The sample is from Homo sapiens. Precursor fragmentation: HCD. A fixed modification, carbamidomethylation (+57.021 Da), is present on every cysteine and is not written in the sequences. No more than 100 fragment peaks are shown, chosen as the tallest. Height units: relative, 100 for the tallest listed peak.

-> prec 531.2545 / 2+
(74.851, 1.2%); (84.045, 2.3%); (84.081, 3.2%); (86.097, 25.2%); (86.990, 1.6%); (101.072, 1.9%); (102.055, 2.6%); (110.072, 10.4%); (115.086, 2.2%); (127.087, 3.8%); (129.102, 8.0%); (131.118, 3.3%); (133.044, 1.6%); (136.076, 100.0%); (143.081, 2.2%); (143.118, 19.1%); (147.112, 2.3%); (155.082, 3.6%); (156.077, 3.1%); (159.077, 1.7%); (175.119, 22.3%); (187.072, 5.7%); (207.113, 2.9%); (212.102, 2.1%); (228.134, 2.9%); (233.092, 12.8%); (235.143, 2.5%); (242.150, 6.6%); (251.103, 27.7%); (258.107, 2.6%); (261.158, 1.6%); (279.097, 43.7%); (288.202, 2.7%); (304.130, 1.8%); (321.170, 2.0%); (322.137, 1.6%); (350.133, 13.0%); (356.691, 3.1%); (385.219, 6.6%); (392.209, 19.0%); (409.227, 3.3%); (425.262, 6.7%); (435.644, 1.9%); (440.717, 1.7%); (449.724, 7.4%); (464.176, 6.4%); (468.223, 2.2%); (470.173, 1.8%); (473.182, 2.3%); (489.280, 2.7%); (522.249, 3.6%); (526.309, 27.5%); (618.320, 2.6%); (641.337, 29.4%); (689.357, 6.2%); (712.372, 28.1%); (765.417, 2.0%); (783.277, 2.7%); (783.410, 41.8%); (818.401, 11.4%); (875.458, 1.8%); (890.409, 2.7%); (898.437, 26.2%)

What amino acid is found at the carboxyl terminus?
Arginine (R).

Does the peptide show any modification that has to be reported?
No reportable modification.

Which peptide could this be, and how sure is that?
YDAADTHLR 99%

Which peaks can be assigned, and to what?
| m/z | ion |
|---|---|
| 136.076 | imm(Y) |
| 279.097 | b(2) |
| 783.410 | y(7) |
| 641.337 | y(5) |
| 712.372 | y(6) |
| 251.103 | a(2) |
| 526.309 | y(4) |
| 898.437 | y(8) |
| 86.097 | imm(L/I) |
| 175.119 | y(1) |
| 392.209 | y(7)^2 |
| 350.133 | b(3) |
| 110.072 | imm(H) |
| 449.724 | y(8)^2 |
| 425.262 | y(3) |
| 187.072 | internal DA |
| 522.249 | precursor-H2O^2 |
| 356.691 | y(6)^2 |
| 288.202 | y(2) |
| 258.107 | internal DAA |
| 115.086 | internal AA-CO |
| 143.081 | internal AA |
| 321.170 | y(5)^2 |
| 159.077 | internal DA-CO |
| 440.717 | y(8)-H2O^2 |
| 322.137 | a(3) |

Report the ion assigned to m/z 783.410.
What appears at m/z 783.410 is y(7), namely the last 7 residues (AADTHLR), charge 1+.